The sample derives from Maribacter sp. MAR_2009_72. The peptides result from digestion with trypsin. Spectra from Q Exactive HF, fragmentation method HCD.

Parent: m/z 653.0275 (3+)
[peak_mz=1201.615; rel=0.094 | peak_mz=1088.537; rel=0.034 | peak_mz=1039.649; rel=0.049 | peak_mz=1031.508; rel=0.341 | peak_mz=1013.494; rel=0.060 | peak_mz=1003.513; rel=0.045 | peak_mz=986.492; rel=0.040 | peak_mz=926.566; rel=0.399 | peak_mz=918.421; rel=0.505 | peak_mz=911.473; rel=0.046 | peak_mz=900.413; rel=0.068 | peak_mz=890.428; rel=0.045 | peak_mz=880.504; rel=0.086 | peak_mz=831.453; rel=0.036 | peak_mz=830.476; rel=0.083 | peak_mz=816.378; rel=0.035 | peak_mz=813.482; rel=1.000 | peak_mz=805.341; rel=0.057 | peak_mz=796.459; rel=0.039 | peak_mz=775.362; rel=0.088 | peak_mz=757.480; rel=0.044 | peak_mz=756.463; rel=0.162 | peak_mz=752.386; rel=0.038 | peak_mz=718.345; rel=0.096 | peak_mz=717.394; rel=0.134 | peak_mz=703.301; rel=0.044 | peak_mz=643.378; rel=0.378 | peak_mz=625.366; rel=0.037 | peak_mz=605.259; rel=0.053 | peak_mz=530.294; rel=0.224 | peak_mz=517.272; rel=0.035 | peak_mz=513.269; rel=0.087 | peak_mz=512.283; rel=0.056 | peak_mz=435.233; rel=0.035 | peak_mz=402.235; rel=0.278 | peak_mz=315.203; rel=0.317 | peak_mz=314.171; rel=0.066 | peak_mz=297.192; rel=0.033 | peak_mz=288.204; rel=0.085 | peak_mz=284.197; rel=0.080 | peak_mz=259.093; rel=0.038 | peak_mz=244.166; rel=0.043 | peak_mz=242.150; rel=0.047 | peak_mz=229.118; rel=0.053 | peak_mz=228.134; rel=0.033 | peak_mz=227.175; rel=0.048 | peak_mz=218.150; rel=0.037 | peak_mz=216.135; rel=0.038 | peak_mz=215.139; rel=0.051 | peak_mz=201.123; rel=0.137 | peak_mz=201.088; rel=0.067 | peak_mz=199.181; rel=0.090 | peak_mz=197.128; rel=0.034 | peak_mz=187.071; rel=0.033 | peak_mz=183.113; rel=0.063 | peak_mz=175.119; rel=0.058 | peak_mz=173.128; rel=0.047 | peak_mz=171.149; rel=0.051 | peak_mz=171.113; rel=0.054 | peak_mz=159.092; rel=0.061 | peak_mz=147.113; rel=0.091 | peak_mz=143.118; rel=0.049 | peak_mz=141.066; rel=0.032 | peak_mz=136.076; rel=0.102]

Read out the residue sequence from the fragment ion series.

From precursor m/z 653.0275 and charge 3+, the neutral mass comes to 1956.061 Da.

Stepping through the y ions from the C-terminus, beginning from water plus a proton (19.018):
y1 147.113: +128.095 = K
y2 218.150: +71.037 = A
y3 315.203: +97.053 = P
y4 402.235: +87.032 = S
y5 530.294: +128.059 = Q
y6 643.378: +113.084 = L/I
y7 756.463: +113.085 = L/I
y8 813.482: +57.019 = G
y9 926.566: +113.084 = L/I
y10 1039.649: +113.083 = L/I
From the end of the y ladder to the whole peptide (MH+): 917.42 = an unread stretch

The b ions, taken from the N-terminus, build up from a proton (1.007):
b2 216.135: +215.128 = tentatively K + S, order unknown
b? 605.259: +389.124 = an unread stretch
b? 718.345: +113.086 = L/I
b? 775.362: +57.017 = G
b? 918.421: +143.059 = E(+14.02)
b? 1031.508: +113.087 = L/I
b? 1201.615: +170.107 = tentatively A + V, or G + L/I, order unknown

What the steps support is [gap 215.128][gap 389.124]LGE(me)LLGLLQSPAK; they leave the rest open. Each L may be isoleucine.

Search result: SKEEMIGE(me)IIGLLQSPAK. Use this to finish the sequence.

Gap 215.128 -> SK (215.127)
Gap 389.124 -> EEM (389.126)
The peptide's calculated mass is 1956.060 Da.

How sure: 0.90
Marked peaks:
ion	m/z
IG-CO internal	143.118
y1	147.113
IG internal	171.113
II-CO internal	199.181
GE(me) internal	201.088
y2-NH3	201.123
b2	216.135
y2	218.150
II internal	227.175
LQ internal	242.150
EE internal	259.093
IIG internal	284.197
y3-H2O	297.192
IGE(me) internal	314.171
y3	315.203
y4	402.235
y5-H2O	512.283
y5-NH3	513.269
y5	530.294
b5	605.259
y6-H2O	625.366
y6	643.378
b6	718.345
y7	756.463
b7	775.362
y8-NH3	796.459
y8	813.482
a8	890.428
b8-H2O	900.413
b8	918.421
y9	926.566
a9	1003.513
b9-H2O	1013.494
b9	1031.508
y10	1039.649
b11	1201.615